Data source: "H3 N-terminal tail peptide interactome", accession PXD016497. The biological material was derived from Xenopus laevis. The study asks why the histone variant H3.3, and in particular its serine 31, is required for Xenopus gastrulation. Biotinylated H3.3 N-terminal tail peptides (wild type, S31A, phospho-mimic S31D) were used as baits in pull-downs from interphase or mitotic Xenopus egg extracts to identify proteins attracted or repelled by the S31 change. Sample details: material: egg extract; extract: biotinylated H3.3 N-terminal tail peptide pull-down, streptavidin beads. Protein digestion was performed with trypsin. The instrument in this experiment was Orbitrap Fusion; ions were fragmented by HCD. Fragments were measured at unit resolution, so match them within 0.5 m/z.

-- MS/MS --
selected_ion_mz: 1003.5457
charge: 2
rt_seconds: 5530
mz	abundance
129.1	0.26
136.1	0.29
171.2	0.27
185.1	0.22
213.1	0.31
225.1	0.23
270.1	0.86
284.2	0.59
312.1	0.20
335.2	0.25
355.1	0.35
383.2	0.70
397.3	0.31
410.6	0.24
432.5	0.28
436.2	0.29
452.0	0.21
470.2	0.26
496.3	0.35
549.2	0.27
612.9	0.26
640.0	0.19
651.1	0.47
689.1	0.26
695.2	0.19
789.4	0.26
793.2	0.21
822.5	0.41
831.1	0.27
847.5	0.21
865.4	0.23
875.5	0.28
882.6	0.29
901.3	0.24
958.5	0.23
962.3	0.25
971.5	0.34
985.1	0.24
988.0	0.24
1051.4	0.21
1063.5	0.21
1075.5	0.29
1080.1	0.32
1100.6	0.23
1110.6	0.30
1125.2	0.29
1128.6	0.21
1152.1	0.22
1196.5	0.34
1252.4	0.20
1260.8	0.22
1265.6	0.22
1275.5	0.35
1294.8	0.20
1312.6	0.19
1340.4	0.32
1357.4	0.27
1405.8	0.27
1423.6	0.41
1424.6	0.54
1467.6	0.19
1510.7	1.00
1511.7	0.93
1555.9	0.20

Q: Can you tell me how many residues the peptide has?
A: Length: 20 residues.

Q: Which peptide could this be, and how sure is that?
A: {"VAVLISGTGTNMEALITSTK": 0.99}

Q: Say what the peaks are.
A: 129.1 [y1-H2O]; 270.1 [b3]; 335.2 [y3]; 355.1 [a4]; 383.2 [b4]; 436.2 [y4]; 496.3 [b5]; 549.2 [y5]; 1265.6 [y12]; 1423.6 [y14]; 1510.7 [y15]; 1511.7 [y15 isotope]

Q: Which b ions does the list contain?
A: b3, b4 and b5.

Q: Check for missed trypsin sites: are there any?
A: There are none.

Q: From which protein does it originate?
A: Trifunctional purine biosynthetic protein adenosine-3 (gart.L, A0A1L8HCS3), residues 811 to 830.